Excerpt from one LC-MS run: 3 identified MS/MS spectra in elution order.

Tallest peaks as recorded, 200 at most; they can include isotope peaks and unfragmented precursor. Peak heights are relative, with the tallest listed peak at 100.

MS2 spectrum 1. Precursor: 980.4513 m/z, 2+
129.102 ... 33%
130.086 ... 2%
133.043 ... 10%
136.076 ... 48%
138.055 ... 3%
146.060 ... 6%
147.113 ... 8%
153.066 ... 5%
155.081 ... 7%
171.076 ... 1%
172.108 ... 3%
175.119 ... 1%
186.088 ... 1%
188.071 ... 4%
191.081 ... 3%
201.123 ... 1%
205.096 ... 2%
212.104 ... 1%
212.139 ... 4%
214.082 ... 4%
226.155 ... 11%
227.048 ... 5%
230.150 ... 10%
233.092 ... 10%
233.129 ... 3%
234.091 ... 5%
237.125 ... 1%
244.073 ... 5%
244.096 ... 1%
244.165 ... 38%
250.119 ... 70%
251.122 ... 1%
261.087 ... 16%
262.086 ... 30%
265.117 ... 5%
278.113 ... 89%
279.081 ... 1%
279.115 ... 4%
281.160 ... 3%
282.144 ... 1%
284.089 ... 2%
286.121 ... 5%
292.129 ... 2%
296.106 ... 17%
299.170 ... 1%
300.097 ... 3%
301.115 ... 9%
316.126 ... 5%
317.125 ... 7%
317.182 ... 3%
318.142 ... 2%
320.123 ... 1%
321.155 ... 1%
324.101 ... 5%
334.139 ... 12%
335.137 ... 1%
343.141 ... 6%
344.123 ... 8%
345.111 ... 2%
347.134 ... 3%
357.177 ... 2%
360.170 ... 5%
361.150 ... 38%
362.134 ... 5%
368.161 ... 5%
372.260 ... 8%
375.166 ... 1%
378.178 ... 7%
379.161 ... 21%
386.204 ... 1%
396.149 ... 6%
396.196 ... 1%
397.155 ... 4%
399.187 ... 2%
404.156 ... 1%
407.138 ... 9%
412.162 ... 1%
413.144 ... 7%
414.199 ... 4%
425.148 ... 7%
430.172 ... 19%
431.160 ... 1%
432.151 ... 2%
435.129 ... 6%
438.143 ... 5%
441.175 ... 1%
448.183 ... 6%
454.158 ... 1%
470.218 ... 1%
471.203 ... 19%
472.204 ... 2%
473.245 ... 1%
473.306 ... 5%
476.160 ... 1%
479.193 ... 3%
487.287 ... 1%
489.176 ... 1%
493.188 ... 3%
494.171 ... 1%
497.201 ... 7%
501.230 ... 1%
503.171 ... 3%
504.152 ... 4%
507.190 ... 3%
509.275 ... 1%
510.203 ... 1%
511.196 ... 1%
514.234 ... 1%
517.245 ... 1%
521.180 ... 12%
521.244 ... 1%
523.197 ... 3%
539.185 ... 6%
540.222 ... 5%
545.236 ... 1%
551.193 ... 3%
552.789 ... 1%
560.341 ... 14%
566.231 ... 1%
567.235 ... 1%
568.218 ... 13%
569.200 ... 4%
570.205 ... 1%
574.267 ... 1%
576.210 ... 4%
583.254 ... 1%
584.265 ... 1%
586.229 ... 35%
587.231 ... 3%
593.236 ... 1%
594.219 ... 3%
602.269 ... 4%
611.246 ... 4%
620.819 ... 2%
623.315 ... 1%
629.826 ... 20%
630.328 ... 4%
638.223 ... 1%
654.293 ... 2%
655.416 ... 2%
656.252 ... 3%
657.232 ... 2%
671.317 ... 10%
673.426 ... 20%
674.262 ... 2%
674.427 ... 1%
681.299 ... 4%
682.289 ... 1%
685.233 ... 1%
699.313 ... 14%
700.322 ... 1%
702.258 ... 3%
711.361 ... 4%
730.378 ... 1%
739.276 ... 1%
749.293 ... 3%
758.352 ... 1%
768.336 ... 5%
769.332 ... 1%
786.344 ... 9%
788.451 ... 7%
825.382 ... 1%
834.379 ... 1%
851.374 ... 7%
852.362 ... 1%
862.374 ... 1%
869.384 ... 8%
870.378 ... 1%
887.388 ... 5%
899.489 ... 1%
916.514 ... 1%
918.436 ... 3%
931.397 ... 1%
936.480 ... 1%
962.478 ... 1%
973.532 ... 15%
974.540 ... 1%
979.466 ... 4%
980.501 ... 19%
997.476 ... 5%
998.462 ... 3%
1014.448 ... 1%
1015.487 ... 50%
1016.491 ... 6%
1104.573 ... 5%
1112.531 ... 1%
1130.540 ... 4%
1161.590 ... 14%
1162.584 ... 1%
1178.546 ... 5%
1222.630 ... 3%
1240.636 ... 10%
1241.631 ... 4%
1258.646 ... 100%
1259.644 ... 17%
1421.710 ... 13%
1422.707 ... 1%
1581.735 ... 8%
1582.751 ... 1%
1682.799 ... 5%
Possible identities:
1) NYTC[+57.0215]YPGMGQDLSTKPK (99%)
Modified residues: carbamidomethylation on C4; Molecular formula: C84H130N22O28S2; Error: +0.7 ppm; Protein: DJ-1 family protein (TDE_2500, Q73JT5); Residues: 121-137; Taxon: Treponema denticola; Residues the ladder does not order: N1-Y2
Interpreted peaks: y(1)-H2O+ (129.102); y(1)-NH3+ (130.086); C(cam) immonium (133.043); Y immonium (136.076); y(1)+ (147.113); int(PG) (155.081); int(GQ) (186.088); int(LS) (201.123); int(TK-H2O) (212.139); y(2)-H2O+ (226.155); int(TK) (230.150); int(TC[+57.0215]-CO) (234.091); int(YT-CO) (237.125); int(TC[+57.0215]-H2O) (244.073); y(2)+ (244.165); a(2)+ (250.119); a(2)+ isotope (251.122); b(2)-NH3+ (261.087); int(TC[+57.0215]) (262.086); int(YT) (265.117); b(2)+ (278.113); b(2)+ isotope (279.115); int(PGM) (286.121); int(C[+57.0215]Y-CO) (296.106); int(STK-H2O) (299.170); int(GQD) (301.115); int(MGQ) (317.125); int(STK) (317.182); int(YPG) (318.142); int(C[+57.0215]Y) (324.101); int(PGMG) (343.141); int(QDL) (357.177); b(3)-H2O+ (361.150); b(3)-NH3+ (362.134); y(3)+ (372.260); b(3)+ (379.161); int(YTC[+57.0215]-H2O) (407.138); int(GQDL) (414.199); int(YTC[+57.0215]) (425.148); int(MGQD) (432.151); int(PGMGQ) (471.203); int(PGMGQ) isotope (472.204); y(4)+ (473.306); a(4)+ (511.196); b(4)-H2O+ (521.180); b(4)+ (539.185); y(10)++ (552.789); y(5)+ (560.341); int(PGMGQD) (586.229); int(PGMGQD) isotope (587.231); y(12)-H2O++ (620.819); y(12)++ (629.826); y(12)++ isotope (630.328); y(6)-H2O+ (655.416); y(6)+ (673.426); a(5)+ (674.262); y(6)+ isotope (674.427); b(5)-NH3+ (685.233); b(5)+ (702.258); y(13)++ (711.361); y(7)+ (788.451); y(8)-NH3+ (899.489); y(8)+ (916.514); y(9)+ (973.532); y(9)+ isotope (974.540); y(10)+ (1104.573); y(11)+ (1161.590); y(11)+ isotope (1162.584); y(12)-H2O+ (1240.636); y(12)-H2O+ isotope (1241.631); y(12)+ (1258.646); y(12)+ isotope (1259.644); y(13)+ (1421.710); y(13)+ isotope (1422.707); y(14)+ (1581.735); y(14)+ isotope (1582.751); y(15)+ (1682.799)

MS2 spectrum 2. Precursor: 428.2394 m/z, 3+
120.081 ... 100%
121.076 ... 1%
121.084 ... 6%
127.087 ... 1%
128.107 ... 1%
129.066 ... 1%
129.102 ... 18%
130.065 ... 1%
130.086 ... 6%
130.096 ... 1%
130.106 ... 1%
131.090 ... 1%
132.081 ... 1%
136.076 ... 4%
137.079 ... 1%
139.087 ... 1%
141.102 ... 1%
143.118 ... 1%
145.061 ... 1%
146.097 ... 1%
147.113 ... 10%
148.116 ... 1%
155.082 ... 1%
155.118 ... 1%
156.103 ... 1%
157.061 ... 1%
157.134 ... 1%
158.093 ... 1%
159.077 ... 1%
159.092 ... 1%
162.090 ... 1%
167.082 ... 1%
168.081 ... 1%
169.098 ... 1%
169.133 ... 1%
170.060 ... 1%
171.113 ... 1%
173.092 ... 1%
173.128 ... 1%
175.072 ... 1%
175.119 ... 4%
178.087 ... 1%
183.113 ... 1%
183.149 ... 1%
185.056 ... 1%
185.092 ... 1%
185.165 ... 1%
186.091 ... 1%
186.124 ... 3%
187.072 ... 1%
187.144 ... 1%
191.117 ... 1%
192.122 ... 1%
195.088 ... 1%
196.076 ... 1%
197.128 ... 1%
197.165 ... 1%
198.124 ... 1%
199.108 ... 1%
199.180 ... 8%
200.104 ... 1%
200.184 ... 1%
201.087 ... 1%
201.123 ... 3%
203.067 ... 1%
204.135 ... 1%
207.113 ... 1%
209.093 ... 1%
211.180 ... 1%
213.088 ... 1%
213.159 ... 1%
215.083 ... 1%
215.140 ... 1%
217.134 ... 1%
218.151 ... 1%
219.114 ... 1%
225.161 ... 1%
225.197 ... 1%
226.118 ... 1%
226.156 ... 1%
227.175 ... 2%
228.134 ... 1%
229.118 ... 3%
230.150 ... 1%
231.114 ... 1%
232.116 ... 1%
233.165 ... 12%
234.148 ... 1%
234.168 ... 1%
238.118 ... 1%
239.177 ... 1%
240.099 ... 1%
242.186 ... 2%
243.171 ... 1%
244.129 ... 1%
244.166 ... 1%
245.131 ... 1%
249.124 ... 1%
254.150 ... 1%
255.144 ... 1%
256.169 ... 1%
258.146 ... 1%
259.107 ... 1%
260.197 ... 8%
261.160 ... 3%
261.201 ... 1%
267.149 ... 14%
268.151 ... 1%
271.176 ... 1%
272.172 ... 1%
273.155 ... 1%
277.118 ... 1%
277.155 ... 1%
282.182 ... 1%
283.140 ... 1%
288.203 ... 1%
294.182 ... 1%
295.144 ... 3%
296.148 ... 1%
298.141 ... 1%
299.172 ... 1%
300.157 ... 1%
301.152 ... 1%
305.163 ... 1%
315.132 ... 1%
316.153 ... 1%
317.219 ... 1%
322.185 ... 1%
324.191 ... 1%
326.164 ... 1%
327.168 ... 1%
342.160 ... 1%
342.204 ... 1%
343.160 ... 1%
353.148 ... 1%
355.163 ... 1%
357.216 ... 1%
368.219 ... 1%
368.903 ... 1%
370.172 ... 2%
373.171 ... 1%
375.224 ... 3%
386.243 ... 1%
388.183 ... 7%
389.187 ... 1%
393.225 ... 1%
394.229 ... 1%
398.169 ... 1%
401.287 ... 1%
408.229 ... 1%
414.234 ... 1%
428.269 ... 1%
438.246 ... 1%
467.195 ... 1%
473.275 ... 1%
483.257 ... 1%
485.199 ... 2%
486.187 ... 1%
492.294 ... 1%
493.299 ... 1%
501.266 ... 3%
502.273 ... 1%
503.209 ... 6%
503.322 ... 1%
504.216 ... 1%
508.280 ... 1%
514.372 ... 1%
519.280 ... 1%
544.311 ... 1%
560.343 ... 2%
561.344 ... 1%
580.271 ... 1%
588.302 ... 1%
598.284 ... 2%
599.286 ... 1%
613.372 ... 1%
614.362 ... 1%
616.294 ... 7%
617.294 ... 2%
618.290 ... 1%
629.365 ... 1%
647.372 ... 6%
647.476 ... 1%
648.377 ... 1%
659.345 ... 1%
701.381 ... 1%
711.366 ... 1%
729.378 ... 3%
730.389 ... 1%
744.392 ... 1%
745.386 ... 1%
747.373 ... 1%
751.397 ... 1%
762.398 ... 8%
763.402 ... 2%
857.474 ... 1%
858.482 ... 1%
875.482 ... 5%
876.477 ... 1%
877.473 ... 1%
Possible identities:
1) FFILDSGKDIK (99%)
Modified residues: none; Molecular formula: C61H95N13O17; Error: -0.4 ppm; Protein: CpXC domain-containing protein (TDE_2183, Q73KN4); Residues: 133-143; Taxon: Treponema denticola; Residues the ladder does not order: none
Interpreted peaks: F immonium (120.081); F immonium isotope (121.084); y(1)-H2O+ (129.102); y(1)-NH3+ (130.086); y(1)-NH3+ isotope (131.090); int(SG) (145.061); y(1)+ (147.113); y(1)+ isotope (148.116); int(DS-CO) (175.072); int(DS-H2O) (185.056); int(GK) (186.124); int(IL-CO) (199.180); int(IL-CO) isotope (200.184); int(LD-CO) (201.123); int(DS) (203.067); int(IL) (227.175); int(LD) (229.118); int(FI-CO) (233.165); int(FI-CO) isotope (234.168); y(2)-H2O+ (242.186); y(2)-NH3+ (243.171); int(KD) (244.129); int(KD) isotope (245.131); int(SGK-H2O) (255.144); y(2)+ (260.197); int(FI) (261.160); y(2)+ isotope (261.201); a(2)+ (267.149); a(2)+ isotope (268.151); int(SGK) (273.155); b(2)+ (295.144); b(2)+ isotope (296.148); int(LDS-H2O) (298.141); int(GKD) (301.152); int(LDS) (316.153); y(6)++ (324.191); int(ILD) (342.204); y(3)-H2O+ (357.216); int(LDSG) (373.171); y(3)+ (375.224); int(DSGK) (388.183); int(DSGK) isotope (389.187); b(3)+ (408.229); int(GKDI) (414.234); y(8)++ (438.246); y(4)+ (503.322); y(5)+ (560.343); y(5)+ isotope (561.344); y(6)-H2O+ (629.365); y(6)+ (647.372); y(6)+ isotope (648.377); y(7)-H2O+ (744.392); y(7)+ (762.398); y(7)+ isotope (763.402); y(8)-H2O+ (857.474); y(8)-H2O+ isotope (858.482); y(8)+ (875.482); y(8)+ isotope (876.477); y(8)+ 2nd isotope (877.473)

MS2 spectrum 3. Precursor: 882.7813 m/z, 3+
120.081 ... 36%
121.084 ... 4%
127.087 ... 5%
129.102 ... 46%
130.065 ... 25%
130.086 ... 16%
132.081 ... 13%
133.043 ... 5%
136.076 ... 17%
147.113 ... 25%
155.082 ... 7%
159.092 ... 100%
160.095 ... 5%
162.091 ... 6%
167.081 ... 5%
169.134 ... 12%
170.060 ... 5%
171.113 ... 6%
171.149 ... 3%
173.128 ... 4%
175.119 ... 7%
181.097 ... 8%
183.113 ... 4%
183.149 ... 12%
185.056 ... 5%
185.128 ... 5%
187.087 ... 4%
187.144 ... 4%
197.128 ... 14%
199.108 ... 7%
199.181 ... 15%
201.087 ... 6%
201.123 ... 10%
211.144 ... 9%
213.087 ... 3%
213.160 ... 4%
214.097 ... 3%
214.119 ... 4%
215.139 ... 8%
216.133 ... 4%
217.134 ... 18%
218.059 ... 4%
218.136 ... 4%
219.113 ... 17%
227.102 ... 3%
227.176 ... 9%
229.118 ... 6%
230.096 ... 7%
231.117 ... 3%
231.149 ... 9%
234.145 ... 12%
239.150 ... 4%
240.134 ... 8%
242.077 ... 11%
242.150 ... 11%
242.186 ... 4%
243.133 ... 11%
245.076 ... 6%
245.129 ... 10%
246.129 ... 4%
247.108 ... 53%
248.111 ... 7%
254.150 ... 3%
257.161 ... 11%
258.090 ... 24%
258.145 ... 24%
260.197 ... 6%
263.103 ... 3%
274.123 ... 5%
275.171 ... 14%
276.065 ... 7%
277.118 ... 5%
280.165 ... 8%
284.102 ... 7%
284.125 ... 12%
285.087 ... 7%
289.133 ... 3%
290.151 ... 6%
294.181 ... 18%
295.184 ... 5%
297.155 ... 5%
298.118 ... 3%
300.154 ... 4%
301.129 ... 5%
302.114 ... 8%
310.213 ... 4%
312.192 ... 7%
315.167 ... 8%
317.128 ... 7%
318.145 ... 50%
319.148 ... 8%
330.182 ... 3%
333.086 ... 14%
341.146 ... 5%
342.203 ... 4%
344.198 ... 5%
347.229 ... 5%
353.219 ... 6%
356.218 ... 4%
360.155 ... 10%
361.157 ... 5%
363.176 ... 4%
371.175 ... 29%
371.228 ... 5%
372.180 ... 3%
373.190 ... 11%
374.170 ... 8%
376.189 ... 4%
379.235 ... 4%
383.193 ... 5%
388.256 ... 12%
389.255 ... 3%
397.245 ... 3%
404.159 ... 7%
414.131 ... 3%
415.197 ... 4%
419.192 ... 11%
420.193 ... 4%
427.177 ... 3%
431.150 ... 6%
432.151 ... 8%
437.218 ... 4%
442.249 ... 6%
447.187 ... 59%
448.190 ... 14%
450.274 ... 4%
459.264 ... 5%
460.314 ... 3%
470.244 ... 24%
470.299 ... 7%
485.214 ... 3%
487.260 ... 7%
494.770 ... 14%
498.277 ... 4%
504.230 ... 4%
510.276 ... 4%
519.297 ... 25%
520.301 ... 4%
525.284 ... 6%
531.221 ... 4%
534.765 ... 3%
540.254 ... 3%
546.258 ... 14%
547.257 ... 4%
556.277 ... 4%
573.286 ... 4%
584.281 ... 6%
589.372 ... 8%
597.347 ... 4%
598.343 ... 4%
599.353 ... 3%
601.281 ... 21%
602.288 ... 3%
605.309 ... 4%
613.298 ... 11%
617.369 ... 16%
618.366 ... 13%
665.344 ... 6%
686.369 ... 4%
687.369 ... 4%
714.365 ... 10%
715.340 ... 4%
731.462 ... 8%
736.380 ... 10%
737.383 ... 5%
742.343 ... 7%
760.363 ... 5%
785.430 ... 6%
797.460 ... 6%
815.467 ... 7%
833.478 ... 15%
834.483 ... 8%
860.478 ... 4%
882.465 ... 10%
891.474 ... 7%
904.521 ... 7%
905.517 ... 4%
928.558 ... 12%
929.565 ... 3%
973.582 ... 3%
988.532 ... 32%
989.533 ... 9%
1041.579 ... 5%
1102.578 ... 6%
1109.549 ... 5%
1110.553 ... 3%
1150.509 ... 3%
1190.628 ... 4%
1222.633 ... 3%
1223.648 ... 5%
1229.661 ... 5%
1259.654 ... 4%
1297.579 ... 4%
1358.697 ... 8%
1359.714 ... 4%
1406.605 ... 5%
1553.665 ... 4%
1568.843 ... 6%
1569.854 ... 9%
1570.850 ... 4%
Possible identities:
1) KLEVFPTLWDEWNPC[+57.0215]LVMIQK (90%)
Modified residues: carbamidomethylation on C15; Molecular formula: C124H188N28O32S2; Error: -6.2 ppm; Protein: Acetyltransferase, GNAT family (TDE_2748, Q73J28); Residues: 131-151; Taxon: Treponema denticola; Residues the ladder does not order: K1-L2, P6-T7, W9-D10, C15-V17
Interpreted peaks: F immonium (120.081); F immonium isotope (121.084); y(1)-H2O+ (129.102); y(1)-NH3+ (130.086); C(cam) immonium (133.043); y(1)+ (147.113); W immonium (159.092); W immonium isotope (160.095); b(2)+ (242.186); y(2)-H2O+ (257.161); y(2)-NH3+ (258.145); y(2)+ (275.171); int(PTL-H2O) (294.181); int(PTL-H2O) isotope (295.184); int(PTL) (312.192); int(LEV) (342.203); int(VFP) (344.198); b(3)-H2O+ (353.219); int(PC[+57.0215]L) (371.175); b(3)+ (371.228); int(PC[+57.0215]L) isotope (372.180); int(C[+57.0215]LV) (373.190); int(EVF) (376.189); y(3)+ (388.256); y(3)+ isotope (389.255); int(LWD) (415.197); int(FPTL) (459.264); int(PC[+57.0215]LV) (470.244); b(4)+ (470.299); y(8)++ (494.770); int(C[+57.0215]LVM) (504.230); y(4)+ (519.297); y(4)+ isotope (520.301); a(5)+ (589.372); int(PC[+57.0215]LVM) (601.281); int(PC[+57.0215]LVM) isotope (602.288); int(PTLWD) (613.298); b(5)+ (617.369); int(PC[+57.0215]LVMI) (714.365); int(PTLWDE) (742.343); b(7)-H2O+ (797.460); b(7)+ (815.467); y(7)+ (891.474); b(8)+ (928.558); b(8)+ isotope (929.565); y(8)+ (988.532); y(8)+ isotope (989.533); y(9)+ (1102.578); b(10)+ (1229.661); b(11)+ (1358.697)

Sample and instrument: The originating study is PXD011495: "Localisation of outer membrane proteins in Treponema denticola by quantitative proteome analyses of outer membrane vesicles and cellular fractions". Organism of origin: Treponema denticola ATCC 35405. Enzyme: trypsin. The instrument used was Q Exactive.